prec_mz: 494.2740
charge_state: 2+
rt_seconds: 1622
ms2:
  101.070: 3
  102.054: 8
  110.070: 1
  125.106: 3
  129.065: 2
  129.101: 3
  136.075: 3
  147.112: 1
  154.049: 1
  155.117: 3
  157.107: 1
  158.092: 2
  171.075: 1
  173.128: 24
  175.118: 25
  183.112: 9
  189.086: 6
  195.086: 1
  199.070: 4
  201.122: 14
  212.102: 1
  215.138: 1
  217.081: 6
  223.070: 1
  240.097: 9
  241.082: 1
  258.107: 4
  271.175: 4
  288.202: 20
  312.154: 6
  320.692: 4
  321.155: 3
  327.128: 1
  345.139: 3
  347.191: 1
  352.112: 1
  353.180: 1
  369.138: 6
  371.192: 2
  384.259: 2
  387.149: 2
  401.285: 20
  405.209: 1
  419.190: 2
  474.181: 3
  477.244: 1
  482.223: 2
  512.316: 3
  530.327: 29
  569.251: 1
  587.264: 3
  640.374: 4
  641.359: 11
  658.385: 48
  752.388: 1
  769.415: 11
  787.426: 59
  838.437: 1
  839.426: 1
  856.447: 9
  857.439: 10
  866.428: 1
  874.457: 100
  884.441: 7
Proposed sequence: LSEQEIIR
P(correct): 99%
Mods: none | Chemical formula: C42H74N12O15 | Monoisotopic mass: 986.5397 Da | Intensity explained: 91% | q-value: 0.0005 | Protein match: Lysine--tRNA ligase (lysS, A5FIL3) | Protein positions: 3-10 | Protein's organism: Flavobacterium johnsoniae | Peptide ends: one end was not made by the enzyme | Order not shown by the fragments: none
Fragment annotation:
y7: 874.46
y6: 787.43
y5: 658.39
y4: 530.33
y1: 175.12
a2: 173.13
y2: 288.20
y3: 401.29
b2: 201.12
y6-18: 769.42
y5-17: 641.36
y7-17: 857.44
y7-18: 856.45
b2-18: 183.11
int. EQ-18: 240.10
imm E: 102.05
int. SE: 217.08
int. EQE-18: 369.14
int. SE-28: 189.09
b3-18: 312.15
y5-18: 640.37
y2-17: 271.18
int. SE-18: 199.07
int. EQ: 258.11
y5-18^2: 320.69
int. SEQE: 474.18
y4-18: 512.32
b5: 587.26
int. SEQ: 345.14
imm Q: 101.07
y1-17: 158.09
int. EQE: 387.15
int. QEI: 371.19
y3-17: 384.26
b5-18: 569.25
int. QEI-18: 353.18
int. SEQ-18: 327.13
y1-18: 157.11

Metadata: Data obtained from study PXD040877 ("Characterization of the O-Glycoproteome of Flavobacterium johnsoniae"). Source species: Flavobacterium johnsoniae UW101. Experimental condition: strain: UW101; material: soluble fraction; extract: SDS-PAGE gel bands, trypsin digest. The peptides result from digestion with trypsin. Recorded on Orbitrap Fusion Lumos.